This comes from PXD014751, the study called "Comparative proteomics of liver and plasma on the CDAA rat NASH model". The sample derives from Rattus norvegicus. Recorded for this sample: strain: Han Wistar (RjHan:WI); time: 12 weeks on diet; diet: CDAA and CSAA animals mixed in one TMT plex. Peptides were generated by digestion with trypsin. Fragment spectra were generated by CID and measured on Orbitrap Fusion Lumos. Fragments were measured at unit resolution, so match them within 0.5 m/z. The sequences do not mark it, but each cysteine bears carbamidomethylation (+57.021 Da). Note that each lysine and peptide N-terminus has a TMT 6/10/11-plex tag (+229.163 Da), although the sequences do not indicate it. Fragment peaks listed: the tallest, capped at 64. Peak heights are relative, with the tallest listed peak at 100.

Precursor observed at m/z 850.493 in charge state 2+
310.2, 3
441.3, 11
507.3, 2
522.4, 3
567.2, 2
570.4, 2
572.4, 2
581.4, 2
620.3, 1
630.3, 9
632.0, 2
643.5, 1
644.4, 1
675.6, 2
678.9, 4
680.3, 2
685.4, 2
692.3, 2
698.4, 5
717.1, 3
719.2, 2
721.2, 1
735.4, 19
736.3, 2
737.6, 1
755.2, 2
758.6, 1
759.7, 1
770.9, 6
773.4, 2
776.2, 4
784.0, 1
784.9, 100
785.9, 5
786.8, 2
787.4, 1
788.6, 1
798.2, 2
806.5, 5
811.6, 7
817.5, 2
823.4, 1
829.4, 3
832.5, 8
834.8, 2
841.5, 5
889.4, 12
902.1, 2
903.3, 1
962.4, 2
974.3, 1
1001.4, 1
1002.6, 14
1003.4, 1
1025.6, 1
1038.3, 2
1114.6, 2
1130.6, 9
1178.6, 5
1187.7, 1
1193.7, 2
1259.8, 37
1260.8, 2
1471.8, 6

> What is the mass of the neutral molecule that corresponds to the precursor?
Applying (m/z − 1.00728) × 2 yields 1698.971 Da.

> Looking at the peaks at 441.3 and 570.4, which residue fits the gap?
The step is 129.1; glutamate (E) has residue mass 129.0 and matches it.

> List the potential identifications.
NYPATIIQEPLVL
Confidence: 99%

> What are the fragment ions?
441.3	y4
570.4	y5
698.4	y6
811.6	y7
1193.7	y11
507.3	b2
675.6	b4
889.4	b6
1002.6	b7
1130.6	b8
1259.8	b9
680.3	y6-H2O
841.5	prec-H2O²⁺
1003.4	b7 M+1
1260.8	b9 M+1

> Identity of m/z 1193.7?
Peak m/z 1193.7 -> y11: the last 11 residues (PATIIQEPLVL), charge 1+.

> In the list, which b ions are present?
b2, b4, b6, b7, b8 and b9.

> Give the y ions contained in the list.
y4, y5, y6, y7 and y11.